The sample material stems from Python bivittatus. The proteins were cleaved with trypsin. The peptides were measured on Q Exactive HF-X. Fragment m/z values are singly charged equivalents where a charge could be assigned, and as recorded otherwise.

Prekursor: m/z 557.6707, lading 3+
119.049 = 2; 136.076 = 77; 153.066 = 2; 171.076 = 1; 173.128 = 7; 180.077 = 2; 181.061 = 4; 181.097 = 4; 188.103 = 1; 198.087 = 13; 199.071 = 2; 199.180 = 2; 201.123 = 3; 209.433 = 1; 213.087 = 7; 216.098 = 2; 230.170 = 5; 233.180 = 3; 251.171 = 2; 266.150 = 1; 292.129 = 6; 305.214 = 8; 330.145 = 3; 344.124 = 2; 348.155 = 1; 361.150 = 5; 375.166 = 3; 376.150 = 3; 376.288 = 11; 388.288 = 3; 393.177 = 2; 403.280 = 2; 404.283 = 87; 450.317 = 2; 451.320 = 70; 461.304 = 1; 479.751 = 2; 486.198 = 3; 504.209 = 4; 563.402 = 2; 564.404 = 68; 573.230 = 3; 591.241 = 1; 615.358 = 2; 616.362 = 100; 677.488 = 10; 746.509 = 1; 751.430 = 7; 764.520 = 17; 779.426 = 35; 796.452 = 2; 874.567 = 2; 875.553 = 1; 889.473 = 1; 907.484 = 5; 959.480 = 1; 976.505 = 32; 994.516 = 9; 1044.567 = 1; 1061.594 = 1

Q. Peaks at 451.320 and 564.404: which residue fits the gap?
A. That is a gap of 113.084, so it matches leucine or isoleucine (L/I) (residue mass 113.084).

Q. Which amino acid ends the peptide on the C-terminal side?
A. Lysine [K].

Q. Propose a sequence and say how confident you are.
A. (tmtpro)-VPDYQSLLK(tmtpro), high, 99%

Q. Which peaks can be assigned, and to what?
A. {"immonium Y": 136.076, "SL-CO internal": 173.128, "QS-CO internal": 188.103, "QS-H2O internal": 198.087, "SL internal": 201.123, "PD internal": 213.087, "QS internal": 216.098, "YQ internal": 292.129, "intact tag": 305.214, "PDY internal": 376.150, "a1": 376.288, "b1": 404.283, "y1": 451.320, "PDYQ internal": 504.209, "y2": 564.404, "PDYQS internal": 591.241, "b3": 616.362, "y3": 677.488, "y4-H2O": 746.509, "a4": 751.430, "y4": 764.520, "b4": 779.426, "y5-H2O": 874.567, "y5-NH3": 875.553, "b5-H2O": 889.473, "b5": 907.484, "b6-H2O": 976.505, "b6": 994.516}

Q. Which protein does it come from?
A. Collagen alpha-1(VI) chain (COL6A1, A0A9F2R3C1), residues 989 to 997.

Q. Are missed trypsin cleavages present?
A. No.

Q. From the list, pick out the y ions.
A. y1, y2, y3 and y4.

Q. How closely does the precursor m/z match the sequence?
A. Theoretical m/z 557.6706; mass error +0.2 ppm.